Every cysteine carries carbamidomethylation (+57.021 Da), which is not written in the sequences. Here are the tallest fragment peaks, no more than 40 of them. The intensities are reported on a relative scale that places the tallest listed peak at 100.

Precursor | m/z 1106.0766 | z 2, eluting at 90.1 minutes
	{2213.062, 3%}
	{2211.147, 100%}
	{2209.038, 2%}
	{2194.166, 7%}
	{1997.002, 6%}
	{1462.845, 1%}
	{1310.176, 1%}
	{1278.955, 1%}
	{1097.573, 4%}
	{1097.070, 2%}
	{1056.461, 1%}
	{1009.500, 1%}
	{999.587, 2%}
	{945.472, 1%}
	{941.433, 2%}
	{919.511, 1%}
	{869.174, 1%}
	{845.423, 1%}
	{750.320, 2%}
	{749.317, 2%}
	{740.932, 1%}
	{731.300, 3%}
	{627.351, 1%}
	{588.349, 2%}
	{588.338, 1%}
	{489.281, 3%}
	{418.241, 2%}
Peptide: ITCTN[Ammonia-loss]GTPIDGVLINAVASVGR
Posterior probability: 35%
Also possible: something else, probability 65%
Neutral mass: 2210.139 Da
Assigned peaks: 2211.147 -> precursor, 1997.002 -> y20, 1097.573 -> precursor-NH3(2+), 489.281 -> y5, 731.300 -> b7, 999.587 -> y10, 1097.070 -> precursor-H2O(2+), 418.241 -> y4, 941.433 -> b9, 588.349 -> y6, 1056.461 -> b10, 627.351 -> y13-NH3(2+), 740.932 -> y15(2+), 1462.845 -> y15-H2O

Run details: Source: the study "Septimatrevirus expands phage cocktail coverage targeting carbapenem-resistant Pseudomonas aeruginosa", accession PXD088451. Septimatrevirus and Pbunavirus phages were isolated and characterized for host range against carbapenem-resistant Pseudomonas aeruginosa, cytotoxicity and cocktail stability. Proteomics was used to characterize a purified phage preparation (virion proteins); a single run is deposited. Digestion protease: trypsin. Instrument | timsTOF HT.